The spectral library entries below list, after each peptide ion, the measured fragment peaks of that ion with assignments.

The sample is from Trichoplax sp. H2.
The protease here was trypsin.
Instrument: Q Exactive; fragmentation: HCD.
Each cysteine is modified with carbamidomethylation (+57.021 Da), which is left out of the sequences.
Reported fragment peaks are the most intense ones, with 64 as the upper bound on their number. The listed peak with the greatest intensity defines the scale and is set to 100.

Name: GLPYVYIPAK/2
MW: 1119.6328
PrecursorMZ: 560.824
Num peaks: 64
84.045 10
84.081 11 imm. K-NH3
86.097 92 imm. L/I
96.754 3
96.760 6
101.071 3
102.055 14
110.071 12
120.081 35
127.087 7
129.102 23 y1-H2O
130.086 11 y1-NH3
136.076 100 imm. Y
136.086 3
143.118 35 a2
147.113 23 y1
155.082 23
171.113 8 b2
173.092 27
173.128 9
175.119 16
183.077 13
185.128 3
185.165 3
187.108 7
187.144 9
200.108 10
201.087 14
201.123 14 y2-NH3
217.082 7
218.149 8 y2
219.149 7
233.128 56 int PY-CO
261.123 41 int PY
261.972 62
262.151 14
263.138 3 int YV
270.108 43
272.124 3
315.202 64 y3
341.181 17
360.191 13 int PYV
369.175 12
397.536 10
397.868 3
399.210 17
426.199 3 int YVY
428.286 7 y4
475.772 29 y8++
495.260 3
512.295 16
516.246 3
523.257 12 int PYVY
547.272 3
591.350 16 y5
595.796 3
636.338 6 int PYVYI
663.387 3
675.355 16 b6-H2O
690.418 39 y6
801.252 3
822.426 13
853.484 18 y7
948.322 3
How sure: confident

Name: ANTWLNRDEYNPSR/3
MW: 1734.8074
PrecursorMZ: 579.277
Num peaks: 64
120.081 36
129.066 7
129.102 74
130.086 10
136.075 71 imm. Y
143.117 18
145.097 25
147.113 26
149.045 42
155.081 17
158.093 18 a2
159.092 38 imm. W
167.055 9
173.092 33
175.119 73 y1
186.087 29 b2
197.129 9
199.180 25
201.123 17
217.082 19
219.115 7
234.145 7
235.144 9
242.148 8
245.077 30
246.156 11
247.110 8
251.101 8
261.972 11
262.085 24
270.109 16 b3-NH3
288.118 9
288.203 98
299.060 7
347.180 9
356.067 8
357.068 21
358.160 9
359.030 8
359.204 21 y3
375.168 8 int YNP
417.161 23
473.247 9 y4
475.004 43
484.324 43
500.282 100
575.763 21 y9++
611.314 16
628.341 49
632.305 54 y10++
636.311 9 y5
725.343 28 y11++
725.851 31 y11++ isotope
730.182 20
741.427 38
756.349 10
775.868 38 y12++
784.429 29
787.409 7
870.466 11
916.260 25
985.488 32
986.508 9
1024.502 17
How sure: confident

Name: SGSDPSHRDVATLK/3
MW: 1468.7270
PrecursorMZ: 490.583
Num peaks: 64
70.066 27 imm. P
72.081 8 imm. V
74.061 8 y1++
84.045 3
84.081 58 imm. K-NH3
86.097 67 imm. L/I
88.040 6 imm. D
89.071 5
96.758 6
99.056 2
101.107 2 imm. K
102.055 3
110.071 8 imm. H
117.066 64 a2
129.102 66 y1-H2O
130.086 36 y1-NH3
136.076 12
145.061 74 b2
147.113 56 y1
157.060 6
175.071 8 int SD-CO
175.119 3
185.054 2 int SD-H2O
185.092 3 int PS
186.087 6
187.071 3
187.143 3
199.181 6
203.066 3 int SD
214.082 12 b3-H2O
232.092 11 b3
242.076 6
242.185 2 y2-H2O
244.164 8
260.197 15 y2
329.109 9 b4-H2O
347.119 6 b4
361.245 5 y3
375.211 3
401.985 3
419.995 2
423.712 7
432.720 10
436.561 6
455.568 3
470.270 6 y8++
475.267 2
480.255 6
484.911 2 precursor-NH3+++
511.734 2
513.788 11 y9++
519.732 2 b10++
524.744 2
531.349 6 y5
533.744 3
553.318 10
553.803 8 y10-NH3++
562.315 100 y10++
593.281 2 int PSHRD
596.768 2 b12-H2O++
619.824 2 y11++
663.344 7 y12++
691.850 5 y13++
763.383 3
How sure: confident